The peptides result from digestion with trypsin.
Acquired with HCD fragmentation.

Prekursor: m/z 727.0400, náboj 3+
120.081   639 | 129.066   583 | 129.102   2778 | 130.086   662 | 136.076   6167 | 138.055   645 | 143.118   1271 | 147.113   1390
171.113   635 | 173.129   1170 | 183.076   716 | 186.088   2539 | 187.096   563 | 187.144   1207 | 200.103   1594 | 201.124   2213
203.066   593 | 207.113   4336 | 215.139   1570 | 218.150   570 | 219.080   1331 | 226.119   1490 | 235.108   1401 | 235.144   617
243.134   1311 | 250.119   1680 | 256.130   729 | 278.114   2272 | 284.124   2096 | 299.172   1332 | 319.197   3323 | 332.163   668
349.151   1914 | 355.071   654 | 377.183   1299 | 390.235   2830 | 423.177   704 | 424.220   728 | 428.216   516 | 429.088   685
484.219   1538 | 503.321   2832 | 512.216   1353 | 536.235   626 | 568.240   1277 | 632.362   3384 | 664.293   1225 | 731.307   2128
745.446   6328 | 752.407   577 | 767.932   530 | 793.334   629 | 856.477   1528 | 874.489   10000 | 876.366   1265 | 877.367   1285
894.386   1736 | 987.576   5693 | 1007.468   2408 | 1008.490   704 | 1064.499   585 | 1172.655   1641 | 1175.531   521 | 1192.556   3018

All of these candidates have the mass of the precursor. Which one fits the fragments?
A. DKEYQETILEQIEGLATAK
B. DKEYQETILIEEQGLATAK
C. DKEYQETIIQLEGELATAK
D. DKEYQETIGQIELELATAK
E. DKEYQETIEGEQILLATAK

D, DKEYQETIGQIELELATAK. b and y ions matched in the spectrum: 11 for A, 11 for B, 12 for C, 17 for D and 11 for E.

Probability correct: 0.99
Matched peaks: 129.102 y1-H2O, 130.086 y1-NH3, 136.076 imm Y, 143.118 internal IG-CO, 147.113 y1, 171.113 internal IG, 186.088 internal GQ, 187.144 internal TI-CO, 201.124 y2-NH3, 215.139 internal TI, 218.150 y2, 226.119 b2-H2O, 243.134 internal IE, 299.172 internal IGQ, 319.197 y3, 390.235 y4, 428.216 internal GQIE, 503.321 y5, 536.235 b4, 632.362 y6, 664.293 b5, 745.446 y7, 793.334 b6, 856.477 y8-H2O, 874.489 y8, 876.366 b7-H2O, 877.367 b7-NH3, 894.386 b7, 987.576 y9, 1007.468 b8, 1008.490 b18-NH3++, 1064.499 b9, 1172.655 y11, 1175.531 b10-NH3, 1192.556 b10